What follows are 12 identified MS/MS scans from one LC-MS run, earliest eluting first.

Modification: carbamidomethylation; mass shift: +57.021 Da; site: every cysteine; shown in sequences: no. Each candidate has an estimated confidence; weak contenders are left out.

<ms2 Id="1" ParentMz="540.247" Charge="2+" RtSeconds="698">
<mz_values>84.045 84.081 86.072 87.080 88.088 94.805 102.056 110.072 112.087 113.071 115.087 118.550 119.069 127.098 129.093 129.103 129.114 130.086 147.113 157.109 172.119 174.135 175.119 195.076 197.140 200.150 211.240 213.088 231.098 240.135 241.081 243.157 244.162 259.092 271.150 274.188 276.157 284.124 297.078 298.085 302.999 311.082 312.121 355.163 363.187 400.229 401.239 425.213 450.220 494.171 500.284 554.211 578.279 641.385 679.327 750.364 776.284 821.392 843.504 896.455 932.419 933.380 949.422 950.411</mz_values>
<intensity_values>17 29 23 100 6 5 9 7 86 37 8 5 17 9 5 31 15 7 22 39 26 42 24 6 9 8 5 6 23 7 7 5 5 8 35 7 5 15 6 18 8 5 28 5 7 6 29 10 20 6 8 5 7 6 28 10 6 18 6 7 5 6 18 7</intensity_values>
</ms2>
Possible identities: {"EEAATQSSEK": "almost certain"}
Bond coverage: 8 of 9 | Residues whose order the peaks leave open: none
Fragment ions: 129.103: y1-H2O+, 84.081: imm. K-NH3, 679.327: y6+, 312.121: b3-H2O+, 231.098: a2+, 147.113: y1+, 450.220: y4+, 84.045: imm. E-H2O, 750.364: y7+, 102.056: a1+, 259.092: b2+, 578.279: y5+, 241.081: b2-H2O+, 363.187: y3+, 130.086: y1-NH3+, 933.380: b9+, 276.157: y2+

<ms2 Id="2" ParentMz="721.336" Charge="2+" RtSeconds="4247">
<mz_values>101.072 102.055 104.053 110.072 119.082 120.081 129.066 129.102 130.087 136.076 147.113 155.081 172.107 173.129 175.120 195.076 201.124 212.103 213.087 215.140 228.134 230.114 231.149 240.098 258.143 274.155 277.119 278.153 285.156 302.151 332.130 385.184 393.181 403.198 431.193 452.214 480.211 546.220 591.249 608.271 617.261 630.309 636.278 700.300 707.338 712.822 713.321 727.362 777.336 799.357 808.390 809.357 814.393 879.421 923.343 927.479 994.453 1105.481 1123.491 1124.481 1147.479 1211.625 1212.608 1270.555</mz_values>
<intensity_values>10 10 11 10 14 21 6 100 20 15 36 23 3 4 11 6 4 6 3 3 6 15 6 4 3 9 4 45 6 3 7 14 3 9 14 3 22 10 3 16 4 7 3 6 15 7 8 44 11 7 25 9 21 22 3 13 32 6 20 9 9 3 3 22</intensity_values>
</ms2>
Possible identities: {"(carb)-KFEDATVQSDMK": "almost certain"}
Bond coverage: 11 of 11 | Residues whose order the peaks leave open: none
Fragment ions: 129.102: y1-H2O+, 278.153: y2+, 147.113: y1+, 994.453: y9+, 808.390: y7+, 480.211: y4+, 1270.555: y11+, 879.421: y8+, 120.081: imm. F, 1123.491: y10+, 130.087: y1-NH3+, 608.271: y5+, 707.338: y6+, 431.193: b3-NH3+, 104.053: imm. M, 546.220: b4-NH3+, 101.072: imm. Q, 102.055: imm. E, 1147.479: b10-NH3+, 713.321: precursor-NH3++ M+1, 712.822: precursor-NH3++, 1105.481: y10-H2O+, 228.134: internal VQ, 277.119: internal FE, 201.124: internal TV, 617.261: b5-NH3+, 173.129: internal TV-CO, 591.249: y5-NH3+, 302.151: b2-NH3+, 393.181: y3+, 172.107: b1+

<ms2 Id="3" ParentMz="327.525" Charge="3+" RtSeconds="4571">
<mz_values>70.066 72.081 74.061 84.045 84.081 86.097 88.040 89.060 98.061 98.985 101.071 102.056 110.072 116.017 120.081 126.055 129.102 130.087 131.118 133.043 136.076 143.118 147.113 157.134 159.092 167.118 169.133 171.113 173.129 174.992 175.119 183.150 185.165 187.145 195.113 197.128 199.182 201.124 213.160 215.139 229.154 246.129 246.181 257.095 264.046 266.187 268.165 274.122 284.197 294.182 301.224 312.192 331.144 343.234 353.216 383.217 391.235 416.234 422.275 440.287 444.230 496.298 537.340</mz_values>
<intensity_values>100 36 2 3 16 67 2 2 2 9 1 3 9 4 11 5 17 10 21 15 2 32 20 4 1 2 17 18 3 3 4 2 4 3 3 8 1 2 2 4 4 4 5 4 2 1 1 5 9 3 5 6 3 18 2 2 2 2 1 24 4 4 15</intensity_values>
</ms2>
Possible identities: {"AVLCPPPVK": "almost certain"}
Bond coverage: 7 of 8 | Residues whose order the peaks leave open: A1-V2
Fragment ions: 70.066: imm. P, 86.097: imm. L/I, 72.081: imm. V, 143.118: a2+, 440.287: y4+, 147.113: y1+, 343.234: y3+, 171.113: b2+, 129.102: y1-H2O+, 169.133: internal PV-CO, 84.081: imm. K-NH3, 537.340: y5+, 133.043: imm. C(cam), 130.087: y1-NH3+, 284.197: b3+, 197.128: internal PV, 274.122: internal LC, 246.181: y2+, 444.230: b4+, 229.154: y2-NH3+, 246.129: internal LC-CO, 185.165: internal VL-CO, 195.113: internal PP, 294.182: internal PPV, 167.118: internal PP-CO, 213.160: internal VL, 391.235: internal PPPV, 416.234: a4+, 74.061: y1++, 422.275: y4-H2O+, 266.187: b3-H2O+

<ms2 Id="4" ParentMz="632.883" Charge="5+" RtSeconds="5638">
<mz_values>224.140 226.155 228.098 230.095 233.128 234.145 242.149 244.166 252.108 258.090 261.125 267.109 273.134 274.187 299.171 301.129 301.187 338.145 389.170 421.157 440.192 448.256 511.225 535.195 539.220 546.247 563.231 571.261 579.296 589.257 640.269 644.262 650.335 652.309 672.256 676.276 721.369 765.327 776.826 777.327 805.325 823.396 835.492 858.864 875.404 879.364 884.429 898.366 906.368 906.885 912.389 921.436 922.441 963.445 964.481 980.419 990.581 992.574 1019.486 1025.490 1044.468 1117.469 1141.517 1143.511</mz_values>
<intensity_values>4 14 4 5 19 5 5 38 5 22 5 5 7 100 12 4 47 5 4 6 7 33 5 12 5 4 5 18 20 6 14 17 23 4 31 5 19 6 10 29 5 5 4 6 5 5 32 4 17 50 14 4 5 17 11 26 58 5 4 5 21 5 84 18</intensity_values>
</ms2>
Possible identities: {"(carb)-TLTSGGHAEHEGKPYCNHPCYAAMFGPK": "highly likely"}
Bond coverage: 11 of 27 | Residues whose order the peaks leave open: T1-K13, P14-Y15, C16-H18, P27-K28
Fragment ions: 1141.517: y10+, 906.885: y15++, 301.187: y3+, 244.166: y2+, 448.256: y4+, 884.429: y8+, 672.256: internal PYCNH, 650.335: y6+, 1044.468: y9+, 579.296: y5+, 721.369: y7+, 571.261: y10++, 226.155: y2-H2O+, 535.195: internal PYCN, 776.826: y13++, 421.157: internal PYC, 338.145: internal HAE, 252.108: internal GGH, 563.231: internal PCYAA, 898.366: y15-NH3++

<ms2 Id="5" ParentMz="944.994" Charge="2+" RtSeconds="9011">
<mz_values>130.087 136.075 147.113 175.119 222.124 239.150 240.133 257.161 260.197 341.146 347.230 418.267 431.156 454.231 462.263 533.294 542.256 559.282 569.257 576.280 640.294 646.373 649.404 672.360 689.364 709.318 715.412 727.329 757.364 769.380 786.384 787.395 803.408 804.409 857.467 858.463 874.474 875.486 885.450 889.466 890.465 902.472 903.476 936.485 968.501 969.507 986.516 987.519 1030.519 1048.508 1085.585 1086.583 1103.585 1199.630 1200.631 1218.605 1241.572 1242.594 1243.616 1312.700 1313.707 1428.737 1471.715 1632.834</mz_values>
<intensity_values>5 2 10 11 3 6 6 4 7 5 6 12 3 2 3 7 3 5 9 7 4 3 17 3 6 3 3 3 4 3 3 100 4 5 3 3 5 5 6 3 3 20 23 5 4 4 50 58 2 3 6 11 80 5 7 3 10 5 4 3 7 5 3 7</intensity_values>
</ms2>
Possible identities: {"KQGFDLNVPGGEIDASLK at M+1": "highly likely"}
Bond coverage: 12 of 17 | Residues whose order the peaks leave open: K1-Q2, G3-D5, G10-E12
Fragment ions: 787.395: b7-NH3+ M+1, 987.519: y10+ M+1, 986.516: y10+, 903.476: b8+ M+1, 902.472: b8+, 418.267: y4+, 1086.583: y11+ M+1, 147.113: y1+, 569.257: internal PGGEID, 260.197: y2+, 1200.631: y12+ M+1, 576.280: b5+, 533.294: y5+, 1313.707: y13+ M+1, 239.150: b2-H2O+, 885.450: b8-NH3+, 347.230: y3+, 689.364: b6+, 1085.585: y11+, 240.133: b2-NH3+, 341.146: internal PGGE, 130.087: y1-NH3+, 874.474: a8+, 804.409: b7+ M+1, 1199.630: y12+, 803.408: b7+, 969.507: y10-H2O+ M+1, 968.501: y10-H2O+, 257.161: b2+, 786.384: b7-NH3+, 890.465: y9+ M+1, 1312.700: y13+, 646.373: y6+, 889.466: y9+, 454.231: internal PGGEI

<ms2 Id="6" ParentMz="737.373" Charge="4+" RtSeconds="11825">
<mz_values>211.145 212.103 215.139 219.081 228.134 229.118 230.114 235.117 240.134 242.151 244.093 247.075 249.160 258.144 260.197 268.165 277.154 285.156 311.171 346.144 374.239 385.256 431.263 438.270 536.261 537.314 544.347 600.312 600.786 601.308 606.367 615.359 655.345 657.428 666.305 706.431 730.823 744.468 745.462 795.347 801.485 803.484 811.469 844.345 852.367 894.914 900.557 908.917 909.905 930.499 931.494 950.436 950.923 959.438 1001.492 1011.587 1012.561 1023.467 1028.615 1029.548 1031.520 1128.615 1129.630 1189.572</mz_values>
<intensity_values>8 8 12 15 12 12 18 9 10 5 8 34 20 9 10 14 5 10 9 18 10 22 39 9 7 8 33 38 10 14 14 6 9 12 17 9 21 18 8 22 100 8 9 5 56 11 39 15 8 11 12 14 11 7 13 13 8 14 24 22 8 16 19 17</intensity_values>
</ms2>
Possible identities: {"RITNDAREDEMEENLTQVGSILGNLK at M+1": "highly likely"}
Bond coverage: 17 of 25 | Residues whose order the peaks leave open: R1-D5, A6-D9, L25-K26
Fragment ions: 801.485: y8+, 852.367: b14++, 431.263: y4+, 900.557: y9+, 600.312: b5+, 544.347: y5+, 1028.615: y10+, 795.347: b13++, 730.823: b12++, 744.468: y7+, 230.114: internal TQ, 666.305: b11++, 908.917: b15++, 950.436: b16-H2O++, 1023.467: b17++, 1011.587: y10-NH3+, 657.428: y6+, 228.134: internal NL, 215.139: internal IT, 950.923: b16-NH3++, 240.134: internal GSI-H2O, 260.197: y2+, 374.239: y3+, 285.156: internal QVG, 600.786: b10++, 258.144: internal GSI, 244.093: internal EN, 212.103: internal TQ-H2O, 536.261: b9++, 959.438: b16++

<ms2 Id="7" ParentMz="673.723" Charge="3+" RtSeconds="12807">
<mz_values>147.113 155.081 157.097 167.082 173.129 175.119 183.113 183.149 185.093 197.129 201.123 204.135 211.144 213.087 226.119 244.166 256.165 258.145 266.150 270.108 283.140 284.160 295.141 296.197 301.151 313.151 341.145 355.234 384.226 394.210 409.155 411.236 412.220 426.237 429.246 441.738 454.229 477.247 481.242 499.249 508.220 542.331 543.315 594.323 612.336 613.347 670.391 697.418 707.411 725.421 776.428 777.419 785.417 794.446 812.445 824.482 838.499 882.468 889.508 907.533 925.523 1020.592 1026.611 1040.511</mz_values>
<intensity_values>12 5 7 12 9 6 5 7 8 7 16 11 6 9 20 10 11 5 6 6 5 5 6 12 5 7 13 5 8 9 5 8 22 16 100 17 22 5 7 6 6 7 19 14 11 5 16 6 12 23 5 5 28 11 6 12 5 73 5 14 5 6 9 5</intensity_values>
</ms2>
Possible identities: {"LSIPGTGVSLLVPN(deam)GAIPQGK": "almost certain"}
Bond coverage: 10 of 20 | Residues whose order the peaks leave open: L1-S2, I3-V8, L10-V12, G15-A16, P18-Q19
Fragment ions: 429.246: y4+, 882.468: y9+, 785.417: y8+, 725.421: b8+, 454.229: internal PN(deam)GAI, 412.220: y4-NH3+, 226.119: internal PQ, 441.738: y9++, 201.123: b2+, 670.391: y7+, 907.533: b10-H2O+, 341.145: internal PN(deam)GA, 147.113: y1+, 707.411: b8-H2O+, 296.197: b3-H2O+, 794.446: b9-H2O+, 204.135: y2+, 173.129: a2+, 213.087: internal PN(deam), 185.093: internal PN(deam)-CO, 411.236: y4-H2O+, 157.097: internal GV, 542.331: y5+, 197.129: internal VP, 313.151: internal PGTG, 183.149: internal IP-CO, 499.249: internal PGTGVS, 211.144: internal IP, 812.445: b9+, 270.108: internal PN(deam)G, 183.113: b2-H2O+, 155.081: internal PG, 283.140: internal PQG, 258.145: internal TGV

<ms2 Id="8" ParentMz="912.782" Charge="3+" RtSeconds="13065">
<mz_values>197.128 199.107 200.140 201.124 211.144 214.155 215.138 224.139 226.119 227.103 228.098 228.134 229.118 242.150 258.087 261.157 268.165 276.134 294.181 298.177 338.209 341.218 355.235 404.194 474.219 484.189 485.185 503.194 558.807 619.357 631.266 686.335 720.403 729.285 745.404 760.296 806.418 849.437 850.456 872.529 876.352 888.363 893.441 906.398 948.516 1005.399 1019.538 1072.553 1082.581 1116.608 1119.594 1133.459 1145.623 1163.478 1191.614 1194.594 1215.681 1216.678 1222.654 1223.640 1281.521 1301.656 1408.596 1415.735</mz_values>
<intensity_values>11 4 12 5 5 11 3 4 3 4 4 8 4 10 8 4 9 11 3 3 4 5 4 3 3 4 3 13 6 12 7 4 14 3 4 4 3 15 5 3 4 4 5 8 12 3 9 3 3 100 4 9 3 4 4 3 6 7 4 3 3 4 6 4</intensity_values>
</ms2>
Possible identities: {"ASSPCPEFEQFQIVPAVETPYLAR": "almost certain"}
Bond coverage: 13 of 23 | Residues whose order the peaks leave open: A1-C5, P6-E7, F11-Q12, P20-R24
Fragment ions: 1116.608: y10+, 849.437: y7+, 720.403: y6+, 503.194: b5+, 619.357: y5+, 948.516: y8+, 214.155: internal QI-CO, 197.128: internal VP, 276.134: internal QF, 242.150: internal QI, 1019.538: y9+, 1133.459: b10+, 268.165: internal VPA, 1216.678: y11+ M+1, 1215.681: y11+, 1408.596: b12+, 558.807: y10++, 201.124: internal VE-CO, 341.218: internal QIV, 199.107: internal TP, 484.189: internal PCPE, 229.118: internal VE, 227.103: internal PE, 876.352: b8+, 760.296: internal PCPEFE, 228.098: b3-H2O+, 729.285: b7+, 1005.399: b9+, 485.185: b5-H2O+, 404.194: internal QFQ

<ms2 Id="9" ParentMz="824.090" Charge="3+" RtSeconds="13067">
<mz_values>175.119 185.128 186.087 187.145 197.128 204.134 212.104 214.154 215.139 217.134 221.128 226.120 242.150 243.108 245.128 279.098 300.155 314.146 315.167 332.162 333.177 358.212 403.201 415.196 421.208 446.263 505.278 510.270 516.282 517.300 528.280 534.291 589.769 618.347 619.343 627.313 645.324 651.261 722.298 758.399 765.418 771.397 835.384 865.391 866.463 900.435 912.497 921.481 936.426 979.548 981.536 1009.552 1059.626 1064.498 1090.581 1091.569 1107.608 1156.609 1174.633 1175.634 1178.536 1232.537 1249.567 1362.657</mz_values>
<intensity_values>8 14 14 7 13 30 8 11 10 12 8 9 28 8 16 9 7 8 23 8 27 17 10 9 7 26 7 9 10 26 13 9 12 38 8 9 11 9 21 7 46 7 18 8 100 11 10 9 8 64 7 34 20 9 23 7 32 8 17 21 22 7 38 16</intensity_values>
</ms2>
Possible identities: {"ANQTLKDEYDALQITFTALEGK at M+1": "highly likely"}
Bond coverage: 17 of 21 | Residues whose order the peaks leave open: A1-N2, K6-D7, Y9-D10, G21-K22
Fragment ions: 866.463: y8+, 979.548: y9+, 765.418: y7+, 1249.567: b11+, 618.347: y6+, 1107.608: y10+, 204.134: y2+, 242.150: internal LQ, 333.177: y3+, 446.263: y4+, 517.300: y5+, 315.167: y3-H2O+, 1090.581: y10-NH3+, 1178.536: b10+, 1362.657: b12+, 186.087: b2+, 185.128: internal AL, 197.128: internal TL-H2O, 528.280: b5+, 589.769: b10++, 900.435: b8+, 214.154: internal LQ-CO, 215.139: internal TL, 279.098: internal YD, 510.270: b5-H2O+, 415.196: b4+, 243.108: internal NQ, 314.146: b3+, 421.208: internal TFTA, 1232.537: b11-NH3+, 771.397: b7+, 300.155: internal DAL, 187.145: internal TL-CO

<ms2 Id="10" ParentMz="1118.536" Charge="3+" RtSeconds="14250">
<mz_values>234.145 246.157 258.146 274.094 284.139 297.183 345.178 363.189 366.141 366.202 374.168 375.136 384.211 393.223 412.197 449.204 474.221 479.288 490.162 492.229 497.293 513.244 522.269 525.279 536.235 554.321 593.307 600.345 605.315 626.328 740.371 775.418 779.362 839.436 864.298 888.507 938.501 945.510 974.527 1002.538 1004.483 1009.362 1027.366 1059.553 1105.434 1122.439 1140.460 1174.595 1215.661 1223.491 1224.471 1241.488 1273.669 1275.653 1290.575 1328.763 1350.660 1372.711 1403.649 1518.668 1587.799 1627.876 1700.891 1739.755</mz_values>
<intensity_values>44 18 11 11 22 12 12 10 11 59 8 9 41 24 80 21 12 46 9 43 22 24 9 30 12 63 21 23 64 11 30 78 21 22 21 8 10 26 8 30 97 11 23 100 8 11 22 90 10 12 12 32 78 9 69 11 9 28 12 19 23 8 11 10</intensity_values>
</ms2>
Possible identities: {"MNEDTGTDYITPWQLSQVVDGGGIGIIEESK at M+1": "highly likely"}
Bond coverage: 20 of 30 | Residues whose order the peaks leave open: M1-E3, T5-D8, P12-Q14, S16-Q17, G25-I26, S30-K31
Fragment ions: 1059.553: y11+, 1174.595: y12+, 412.197: internal PWQ, 1273.669: y13+, 775.418: y7+, 605.315: y5+, 234.145: y2+, 492.229: y4+, 1241.488: b11+, 740.371: internal PWQLSQ, 1002.538: y10+, 525.279: internal PWQL, 1372.711: y14+, 945.510: y9+, 513.244: internal TPWQ, 1027.366: b9+, 1587.799: y16+, 1140.460: b10+, 284.139: internal PW, 864.298: b8+, 1223.491: b11-H2O+, 1224.471: b11-NH3+, 474.221: y4-H2O+, 345.178: y3-H2O+, 1700.891: y17+, 1009.362: b9-H2O+, 1122.439: b10-H2O+, 363.189: y3+, 375.136: b3+, 490.162: b4+, 888.507: y8+

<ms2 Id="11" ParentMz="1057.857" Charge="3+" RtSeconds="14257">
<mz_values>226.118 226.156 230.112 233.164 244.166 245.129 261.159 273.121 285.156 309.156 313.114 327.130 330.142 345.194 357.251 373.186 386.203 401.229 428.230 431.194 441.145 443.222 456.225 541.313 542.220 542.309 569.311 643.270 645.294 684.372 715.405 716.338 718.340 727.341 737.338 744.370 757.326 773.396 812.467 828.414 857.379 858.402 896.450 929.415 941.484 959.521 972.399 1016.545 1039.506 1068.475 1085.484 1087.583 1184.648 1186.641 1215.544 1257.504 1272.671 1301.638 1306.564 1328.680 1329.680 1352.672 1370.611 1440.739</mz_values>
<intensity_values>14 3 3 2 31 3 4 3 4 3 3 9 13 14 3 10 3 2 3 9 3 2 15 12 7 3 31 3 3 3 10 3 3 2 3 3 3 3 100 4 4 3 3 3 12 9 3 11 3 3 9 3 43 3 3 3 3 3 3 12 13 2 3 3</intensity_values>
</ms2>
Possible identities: {"SQNPDPFADLGDLSSGLQGSPAGFPPGGFIPK at M+1": "highly likely"}
Bond coverage: 15 of 31 | Residues whose order the peaks leave open: S1-N3, P4-D5, P6-A8, G11-L13, S14-Q18, G19-S20, P26-F29, P31-K32
Fragment ions: 812.467: y8+, 1184.648: y12+, 244.166: y2+, 456.225: internal PPGGF, 226.118: internal PAG, 330.142: b3+, 1329.680: y14+ M+1, 1328.680: y14+, 1016.545: y10+, 373.186: internal PAGF, 715.405: y7+, 1085.484: b10+, 327.130: internal NPD, 959.521: y9+, 542.220: b5+, 857.379: b8+, 261.159: internal FI, 643.270: internal PDPFAD, 245.129: internal PF, 357.251: y3+, 1087.583: y11+, 1068.475: b10-NH3+, 313.114: b3-NH3+, 972.399: b9+, 386.203: internal SGLQ, 309.156: internal PPGG, 1370.611: b13+, 233.164: internal FI-CO

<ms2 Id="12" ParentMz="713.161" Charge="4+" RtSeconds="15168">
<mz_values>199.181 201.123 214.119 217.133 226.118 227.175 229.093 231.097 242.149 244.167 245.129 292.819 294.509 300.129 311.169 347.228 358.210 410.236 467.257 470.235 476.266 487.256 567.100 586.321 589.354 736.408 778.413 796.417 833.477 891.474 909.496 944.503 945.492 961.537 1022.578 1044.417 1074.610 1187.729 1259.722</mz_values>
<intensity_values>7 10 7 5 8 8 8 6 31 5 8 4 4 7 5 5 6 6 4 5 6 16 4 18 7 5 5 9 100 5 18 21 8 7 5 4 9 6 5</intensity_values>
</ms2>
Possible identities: {"ALGSVGPVDLLVNNAAVALLQPFLEVTK at M+1": "highly likely"}
Bond coverage: 10 of 27 | Residues whose order the peaks leave open: A1-G3, S4-D9, V12-L19, P22-F23, V26-K28
Fragment ions: 833.477: y7+, 242.149: b3+, 944.503: y8-NH3+, 909.496: b10+, 586.321: internal PFLEV, 487.256: internal PFLE, 201.123: internal VT, 796.417: b9+, 1074.610: y9+, 245.129: internal PF, 227.175: internal LL, 229.093: internal NN, 226.118: internal QP, 300.129: internal NNA, 589.354: y5+, 961.537: y8+, 199.181: internal LL-CO, 214.119: internal VN, 358.210: internal PFL, 410.236: b5-H2O+, 476.266: y4+, 347.228: y3+, 311.169: b4-H2O+, 778.413: b9-H2O+, 217.133: internal PF-CO, 1022.578: b11+, 467.257: b6-H2O+

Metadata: The sample originates from Homo sapiens. Experimental condition: material: cell line; strain: COV318. Proteins were subjected to digestion with trypsin. Fragmentation was done with HCD.